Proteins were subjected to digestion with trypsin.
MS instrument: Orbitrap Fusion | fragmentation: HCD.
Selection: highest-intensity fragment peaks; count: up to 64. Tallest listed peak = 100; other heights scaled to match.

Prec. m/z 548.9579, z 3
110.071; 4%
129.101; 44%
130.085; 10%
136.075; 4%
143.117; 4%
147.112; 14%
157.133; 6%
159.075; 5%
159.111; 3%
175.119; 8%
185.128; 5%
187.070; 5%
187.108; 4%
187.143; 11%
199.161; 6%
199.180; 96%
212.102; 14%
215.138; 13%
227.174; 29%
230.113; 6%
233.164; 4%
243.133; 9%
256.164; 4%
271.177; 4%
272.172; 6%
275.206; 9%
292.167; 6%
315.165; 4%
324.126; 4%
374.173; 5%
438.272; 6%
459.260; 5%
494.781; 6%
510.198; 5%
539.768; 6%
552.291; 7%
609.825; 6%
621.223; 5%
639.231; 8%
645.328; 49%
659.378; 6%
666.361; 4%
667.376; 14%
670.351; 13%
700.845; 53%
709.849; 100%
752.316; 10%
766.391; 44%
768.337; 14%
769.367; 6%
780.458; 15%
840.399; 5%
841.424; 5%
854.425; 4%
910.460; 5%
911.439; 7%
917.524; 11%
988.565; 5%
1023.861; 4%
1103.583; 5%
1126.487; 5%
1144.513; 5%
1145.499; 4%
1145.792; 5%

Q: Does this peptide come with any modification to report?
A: Modifications to report: none.

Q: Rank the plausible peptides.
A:
1. LLEGEDAHLTQYKK	almost certain

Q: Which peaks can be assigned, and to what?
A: 147.112 -> y1; 275.206 -> y2; 438.272 -> y3; 667.376 -> y5; 780.458 -> y6; 917.524 -> y7; 459.260 -> y7++; 988.565 -> y8; 494.781 -> y8++; 1103.583 -> y9; 552.291 -> y9++; 645.328 -> y11++; 709.849 -> y12++; 766.391 -> y13++; 227.174 -> b2; 129.101 -> y1-H2O; 130.085 -> y1-NH3; 700.845 -> y12-H2O++; 199.180 -> a2; 159.075 -> internal EG-CO; 187.070 -> internal EG; 187.143 -> internal LT-CO; 212.102 -> internal TQ-H2O; 215.138 -> internal LT; 230.113 -> internal TQ; 243.133 -> internal LE; 292.167 -> internal YK; 110.071 -> imm(H); 136.075 -> imm(Y)

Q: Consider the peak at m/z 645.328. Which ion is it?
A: You are looking at y11++ at m/z 645.328, which corresponds to the last 11 residues (GEDAHLTQYKK), charge 2+.

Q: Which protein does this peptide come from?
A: Keratin, type I cytoskeletal 17 (KRT17, Q04695), residues 387 to 400.

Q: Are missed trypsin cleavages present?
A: It contains 1, located after K13.